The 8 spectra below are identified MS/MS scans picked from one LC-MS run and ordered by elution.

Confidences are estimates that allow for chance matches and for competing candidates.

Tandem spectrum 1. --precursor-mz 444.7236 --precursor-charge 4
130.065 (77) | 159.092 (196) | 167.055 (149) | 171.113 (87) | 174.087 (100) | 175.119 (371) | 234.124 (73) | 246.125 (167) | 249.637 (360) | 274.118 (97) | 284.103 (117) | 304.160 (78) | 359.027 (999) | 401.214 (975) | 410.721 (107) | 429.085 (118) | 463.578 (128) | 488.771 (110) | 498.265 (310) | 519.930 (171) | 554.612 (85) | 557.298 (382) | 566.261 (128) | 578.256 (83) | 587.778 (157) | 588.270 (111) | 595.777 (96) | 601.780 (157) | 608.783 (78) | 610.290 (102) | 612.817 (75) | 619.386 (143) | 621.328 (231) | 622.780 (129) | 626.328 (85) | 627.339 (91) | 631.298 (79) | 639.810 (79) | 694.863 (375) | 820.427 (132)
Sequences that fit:
#1 NSWFQHRPPGAPPER: very high, 99%
Interpreted peaks:
130.065 (77) = unknown | 159.092 (196) = imm W | 167.055 (149) = unknown | 171.113 (87) = unknown | 174.087 (100) = a2+ | 175.119 (371) = y1+ | 234.124 (73) = unknown | 246.125 (167) = internal SW-CO | 249.637 (360) = y4++ | 274.118 (97) = internal SW | 284.103 (117) = unknown | 304.160 (78) = y2+ | 359.027 (999) = unknown | 401.214 (975) = y3+ | 410.721 (107) = y8++ | 429.085 (118) = unknown | 463.578 (128) = y12+++ | 488.771 (110) = y9++ | 498.265 (310) = y4+ | 519.930 (171) = unknown | 554.612 (85) = y14+++ | 557.298 (382) = y10++ | 566.261 (128) = unknown | 578.256 (83) = unknown | 587.778 (157) = unknown | 588.270 (111) = unknown | 595.777 (96) = b10-NH3++ | 601.780 (157) = unknown | 608.783 (78) = unknown | 610.290 (102) = unknown | 612.817 (75) = y11-NH3++ | 619.386 (143) = unknown | 621.328 (231) = y11++ | 622.780 (129) = unknown | 626.328 (85) = y6+ | 627.339 (91) = unknown | 631.298 (79) = b11-NH3++ | 639.810 (79) = b11++ | 694.863 (375) = y12++ | 820.427 (132) = y8+

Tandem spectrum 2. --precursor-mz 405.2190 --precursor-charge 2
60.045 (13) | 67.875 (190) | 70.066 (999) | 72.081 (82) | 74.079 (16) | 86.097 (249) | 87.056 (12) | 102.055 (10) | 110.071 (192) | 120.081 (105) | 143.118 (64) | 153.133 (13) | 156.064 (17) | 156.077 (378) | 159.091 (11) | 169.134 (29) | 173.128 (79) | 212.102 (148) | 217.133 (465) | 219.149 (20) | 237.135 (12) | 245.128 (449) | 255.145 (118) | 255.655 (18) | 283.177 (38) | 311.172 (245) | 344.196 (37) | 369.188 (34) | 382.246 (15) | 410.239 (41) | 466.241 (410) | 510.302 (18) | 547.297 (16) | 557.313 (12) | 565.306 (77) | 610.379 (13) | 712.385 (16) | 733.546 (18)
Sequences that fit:
#1 PFVPNVH: very high, 99%
Interpreted peaks:
60.045 (13) = unknown | 67.875 (190) = unknown | 70.066 (999) = imm P | 72.081 (82) = imm V | 74.079 (16) = unknown | 86.097 (249) = unknown | 87.056 (12) = imm N | 102.055 (10) = unknown | 110.071 (192) = imm H | 120.081 (105) = imm F | 143.118 (64) = unknown | 153.133 (13) = unknown | 156.064 (17) = unknown | 156.077 (378) = y1+ | 159.091 (11) = unknown | 169.134 (29) = unknown | 173.128 (79) = unknown | 212.102 (148) = internal PN | 217.133 (465) = a2+ | 219.149 (20) = unknown | 237.135 (12) = y2-H2O+ | 245.128 (449) = b2+ | 255.145 (118) = y2+ | 255.655 (18) = unknown | 283.177 (38) = unknown | 311.172 (245) = internal VPN | 344.196 (37) = b3+ | 369.188 (34) = y3+ | 382.246 (15) = unknown | 410.239 (41) = internal VPNV | 466.241 (410) = y4+ | 510.302 (18) = unknown | 547.297 (16) = unknown | 557.313 (12) = unknown | 565.306 (77) = y5+ | 610.379 (13) = unknown | 712.385 (16) = unknown | 733.546 (18) = unknown

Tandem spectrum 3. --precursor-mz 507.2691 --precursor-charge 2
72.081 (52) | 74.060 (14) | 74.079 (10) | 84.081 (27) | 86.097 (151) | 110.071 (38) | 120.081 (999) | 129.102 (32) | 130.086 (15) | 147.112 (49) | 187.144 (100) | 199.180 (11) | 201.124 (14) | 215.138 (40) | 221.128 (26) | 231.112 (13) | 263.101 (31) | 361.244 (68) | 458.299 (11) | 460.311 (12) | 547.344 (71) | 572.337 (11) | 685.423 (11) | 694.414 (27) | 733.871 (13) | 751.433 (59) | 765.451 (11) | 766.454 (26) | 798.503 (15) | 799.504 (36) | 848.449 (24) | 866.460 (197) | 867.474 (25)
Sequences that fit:
#1 FN[+0.9840]GFSVTLK: very high, 99%
Interpreted peaks:
72.081 (52) = imm V | 74.060 (14) = imm T | 74.079 (10) = unknown | 84.081 (27) = imm K-NH3 | 86.097 (151) = imm L/I | 110.071 (38) = unknown | 120.081 (999) = imm F | 129.102 (32) = y1-H2O+ | 130.086 (15) = y1-NH3+ | 147.112 (49) = y1+ | 187.144 (100) = internal TL-CO | 199.180 (11) = unknown | 201.124 (14) = internal VT | 215.138 (40) = internal TL | 221.128 (26) = unknown | 231.112 (13) = unknown | 263.101 (31) = b2+ | 361.244 (68) = y3+ | 458.299 (11) = unknown | 460.311 (12) = y4+ | 547.344 (71) = y5+ | 572.337 (11) = unknown | 685.423 (11) = unknown | 694.414 (27) = y6+ | 733.871 (13) = unknown | 751.433 (59) = y7+ | 765.451 (11) = unknown | 766.454 (26) = unknown | 798.503 (15) = unknown | 799.504 (36) = unknown | 848.449 (24) = y8-H2O+ | 866.460 (197) = y8+ | 867.474 (25) = unknown

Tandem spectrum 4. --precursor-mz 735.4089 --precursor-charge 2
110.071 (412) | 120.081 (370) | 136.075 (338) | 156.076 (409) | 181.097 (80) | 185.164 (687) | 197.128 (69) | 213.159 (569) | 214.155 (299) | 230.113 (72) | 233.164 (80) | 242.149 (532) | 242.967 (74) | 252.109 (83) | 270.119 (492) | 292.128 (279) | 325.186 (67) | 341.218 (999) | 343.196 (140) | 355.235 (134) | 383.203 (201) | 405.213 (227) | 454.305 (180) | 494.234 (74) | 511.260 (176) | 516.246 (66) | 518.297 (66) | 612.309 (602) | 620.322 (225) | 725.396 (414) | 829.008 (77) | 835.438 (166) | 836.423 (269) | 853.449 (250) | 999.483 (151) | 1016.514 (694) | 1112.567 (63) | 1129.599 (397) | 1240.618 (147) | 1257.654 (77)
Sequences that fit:
#1 VLQLYQITQINH: very high, 99%
Interpreted peaks:
110.071 (412) = imm H | 120.081 (370) = unknown | 136.075 (338) = imm Y | 156.076 (409) = y1+ | 181.097 (80) = unknown | 185.164 (687) = a2+ | 197.128 (69) = unknown | 213.159 (569) = b2+ | 214.155 (299) = internal LQ-CO | 230.113 (72) = internal TQ | 233.164 (80) = unknown | 242.149 (532) = internal LQ | 242.967 (74) = unknown | 252.109 (83) = y2-H2O+ | 270.119 (492) = y2+ | 292.128 (279) = internal YQ | 325.186 (67) = internal QIT-H2O | 341.218 (999) = b3+ | 343.196 (140) = internal QIT | 355.235 (134) = internal LQL | 383.203 (201) = y3+ | 405.213 (227) = internal QLY | 454.305 (180) = b4+ | 494.234 (74) = y4-NH3+ | 511.260 (176) = y4+ | 516.246 (66) = unknown | 518.297 (66) = internal LQLY | 612.309 (602) = y5+ | 620.322 (225) = y10-H2O++ | 725.396 (414) = y6+ | 829.008 (77) = unknown | 835.438 (166) = y7-H2O+ | 836.423 (269) = y7-NH3+ | 853.449 (250) = y7+ | 999.483 (151) = y8-NH3+ | 1016.514 (694) = y8+ | 1112.567 (63) = y9-NH3+ | 1129.599 (397) = y9+ | 1240.618 (147) = unknown | 1257.654 (77) = y10+

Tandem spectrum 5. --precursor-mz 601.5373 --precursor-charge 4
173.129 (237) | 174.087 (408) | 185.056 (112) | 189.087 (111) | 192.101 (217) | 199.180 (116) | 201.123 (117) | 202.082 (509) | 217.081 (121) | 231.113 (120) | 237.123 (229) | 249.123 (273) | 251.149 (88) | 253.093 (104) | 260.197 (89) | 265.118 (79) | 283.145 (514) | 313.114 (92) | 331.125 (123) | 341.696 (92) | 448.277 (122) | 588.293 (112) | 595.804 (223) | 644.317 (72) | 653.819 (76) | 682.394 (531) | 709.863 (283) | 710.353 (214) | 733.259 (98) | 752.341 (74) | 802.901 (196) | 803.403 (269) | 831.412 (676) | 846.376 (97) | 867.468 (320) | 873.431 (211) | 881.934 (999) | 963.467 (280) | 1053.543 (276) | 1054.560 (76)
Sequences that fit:
#1 NSEFYTGWLDHWGQPHSTIK: very high, 99%
Interpreted peaks:
173.129 (237) = unknown | 174.087 (408) = a2+ | 185.056 (112) = b2-NH3+ | 189.087 (111) = internal ST | 192.101 (217) = unknown | 199.180 (116) = unknown | 201.123 (117) = unknown | 202.082 (509) = b2+ | 217.081 (121) = internal SE | 231.113 (120) = unknown | 237.123 (229) = internal YT-CO | 249.123 (273) = unknown | 251.149 (88) = unknown | 253.093 (104) = internal DH | 260.197 (89) = y2+ | 265.118 (79) = internal YT | 283.145 (514) = unknown | 313.114 (92) = b3-H2O+ | 331.125 (123) = b3+ | 341.696 (92) = y6++ | 448.277 (122) = y4+ | 588.293 (112) = y15+++ | 595.804 (223) = y10++ | 644.317 (72) = y11-H2O++ | 653.819 (76) = unknown | 682.394 (531) = y6+ | 709.863 (283) = y12++ | 710.353 (214) = unknown | 733.259 (98) = unknown | 752.341 (74) = unknown | 802.901 (196) = y13++ | 803.403 (269) = y13++ 13C | 831.412 (676) = y14++ | 846.376 (97) = unknown | 867.468 (320) = y8+ | 873.431 (211) = y15-NH3++ | 881.934 (999) = y15++ | 963.467 (280) = y16++ | 1053.543 (276) = y9+ | 1054.560 (76) = unknown

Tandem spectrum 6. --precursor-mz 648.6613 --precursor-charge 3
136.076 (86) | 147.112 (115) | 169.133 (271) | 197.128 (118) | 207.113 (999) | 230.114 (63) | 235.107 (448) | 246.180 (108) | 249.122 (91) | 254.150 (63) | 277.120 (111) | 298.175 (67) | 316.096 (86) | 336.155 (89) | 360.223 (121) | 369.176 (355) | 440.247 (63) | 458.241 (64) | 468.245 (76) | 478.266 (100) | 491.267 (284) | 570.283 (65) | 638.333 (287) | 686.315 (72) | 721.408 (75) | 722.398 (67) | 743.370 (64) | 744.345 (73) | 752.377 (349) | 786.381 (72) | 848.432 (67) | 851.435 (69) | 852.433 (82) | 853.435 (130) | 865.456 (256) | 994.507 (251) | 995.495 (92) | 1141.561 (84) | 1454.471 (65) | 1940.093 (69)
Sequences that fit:
#1 SFTPVGDVFELNFMNVK: very high, 99%
Interpreted peaks:
136.076 (86) = unknown | 147.112 (115) = y1+ | 169.133 (271) = internal PV-CO | 197.128 (118) = internal PV | 207.113 (999) = a2+ | 230.114 (63) = unknown | 235.107 (448) = b2+ | 246.180 (108) = y2+ | 249.122 (91) = internal FT | 254.150 (63) = internal PVG | 277.120 (111) = internal FE | 298.175 (67) = internal TPV | 316.096 (86) = unknown | 336.155 (89) = b3+ | 360.223 (121) = y3+ | 369.176 (355) = internal PVGD | 440.247 (63) = unknown | 458.241 (64) = unknown | 468.245 (76) = internal PVGDV | 478.266 (100) = unknown | 491.267 (284) = y4+ | 570.283 (65) = unknown | 638.333 (287) = y5+ | 686.315 (72) = b7-H2O+ | 721.408 (75) = unknown | 722.398 (67) = unknown | 743.370 (64) = unknown | 744.345 (73) = unknown | 752.377 (349) = y6+ | 786.381 (72) = unknown | 848.432 (67) = y7-NH3+ | 851.435 (69) = unknown | 852.433 (82) = unknown | 853.435 (130) = unknown | 865.456 (256) = y7+ | 994.507 (251) = y8+ | 995.495 (92) = unknown | 1141.561 (84) = y9+ | 1454.471 (65) = unknown | 1940.093 (69) = unknown

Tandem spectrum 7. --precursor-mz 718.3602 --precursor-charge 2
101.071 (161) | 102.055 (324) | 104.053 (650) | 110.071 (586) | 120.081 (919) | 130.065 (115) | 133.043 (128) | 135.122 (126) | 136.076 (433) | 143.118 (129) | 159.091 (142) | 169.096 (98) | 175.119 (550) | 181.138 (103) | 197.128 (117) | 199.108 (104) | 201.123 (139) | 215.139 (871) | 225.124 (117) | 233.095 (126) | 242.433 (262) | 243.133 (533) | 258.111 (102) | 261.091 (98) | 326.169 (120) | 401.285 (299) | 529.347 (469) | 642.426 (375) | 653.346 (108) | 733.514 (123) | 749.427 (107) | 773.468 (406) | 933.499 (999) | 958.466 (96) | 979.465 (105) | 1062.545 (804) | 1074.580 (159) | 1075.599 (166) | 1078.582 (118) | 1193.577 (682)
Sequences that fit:
#1 ELMEC[+57.0215]MLQLLR: very high, 99%
Interpreted peaks:
101.071 (161) = imm Q | 102.055 (324) = a1+ | 104.053 (650) = imm M | 110.071 (586) = unknown | 120.081 (919) = unknown | 130.065 (115) = unknown | 133.043 (128) = imm C(cam) | 135.122 (126) = unknown | 136.076 (433) = unknown | 143.118 (129) = unknown | 159.091 (142) = unknown | 169.096 (98) = unknown | 175.119 (550) = y1+ | 181.138 (103) = unknown | 197.128 (117) = unknown | 199.108 (104) = unknown | 201.123 (139) = unknown | 215.139 (871) = a2+ | 225.124 (117) = b2-H2O+ | 233.095 (126) = internal ME-CO | 242.433 (262) = unknown | 243.133 (533) = b2+ | 258.111 (102) = unknown | 261.091 (98) = internal ME | 326.169 (120) = unknown | 401.285 (299) = y3+ | 529.347 (469) = y4+ | 642.426 (375) = y5+ | 653.346 (108) = unknown | 733.514 (123) = unknown | 749.427 (107) = unknown | 773.468 (406) = y6+ | 933.499 (999) = y7+ | 958.466 (96) = unknown | 979.465 (105) = unknown | 1062.545 (804) = y8+ | 1074.580 (159) = unknown | 1075.599 (166) = unknown | 1078.582 (118) = unknown | 1193.577 (682) = y9+

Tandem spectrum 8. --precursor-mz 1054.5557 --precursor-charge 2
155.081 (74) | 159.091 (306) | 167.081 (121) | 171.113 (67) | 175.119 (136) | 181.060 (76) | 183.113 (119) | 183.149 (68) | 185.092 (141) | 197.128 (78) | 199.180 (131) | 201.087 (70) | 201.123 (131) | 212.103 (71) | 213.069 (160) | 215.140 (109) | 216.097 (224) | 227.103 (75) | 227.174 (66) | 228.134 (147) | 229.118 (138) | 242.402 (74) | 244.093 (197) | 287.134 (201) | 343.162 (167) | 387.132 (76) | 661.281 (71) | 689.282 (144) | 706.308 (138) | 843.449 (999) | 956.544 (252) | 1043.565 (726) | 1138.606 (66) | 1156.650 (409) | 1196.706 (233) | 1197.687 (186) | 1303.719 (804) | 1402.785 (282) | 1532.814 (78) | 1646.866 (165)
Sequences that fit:
#1 YGIENEVFLSLPC[+57.0215]ILNAR: high, 90%
Interpreted peaks:
155.081 (74) = unknown | 159.091 (306) = unknown | 167.081 (121) = unknown | 171.113 (67) = internal GI | 175.119 (136) = y1+ | 181.060 (76) = unknown | 183.113 (119) = internal LS-H2O | 183.149 (68) = unknown | 185.092 (141) = unknown | 197.128 (78) = unknown | 199.180 (131) = internal IL-CO | 201.087 (70) = unknown | 201.123 (131) = internal LS | 212.103 (71) = unknown | 213.069 (160) = unknown | 215.140 (109) = unknown | 216.097 (224) = internal EN-CO | 227.103 (75) = unknown | 227.174 (66) = internal IL | 228.134 (147) = internal LN | 229.118 (138) = internal EV | 242.402 (74) = unknown | 244.093 (197) = internal EN | 287.134 (201) = unknown | 343.162 (167) = internal NEV | 387.132 (76) = unknown | 661.281 (71) = unknown | 689.282 (144) = b6-NH3+ | 706.308 (138) = b6+ | 843.449 (999) = y7+ | 956.544 (252) = unknown | 1043.565 (726) = y9+ | 1138.606 (66) = unknown | 1156.650 (409) = y10+ | 1196.706 (233) = unknown | 1197.687 (186) = unknown | 1303.719 (804) = y11+ | 1402.785 (282) = y12+ | 1532.814 (78) = unknown | 1646.866 (165) = unknown

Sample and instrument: The sample was sourced from Homo sapiens. The sample: strain: HCA2-hTert; material: primary fibroblasts; genotype: ATG7 knockout; treatment: heavy SILAC labeling (13C6 Arg, 13C6 Lys); time: 6 days of labeling; medium: SILAC MEM with 15% dialyzed FBS; setting: confluent quiescent culture. Method used for fragmentation: HCD.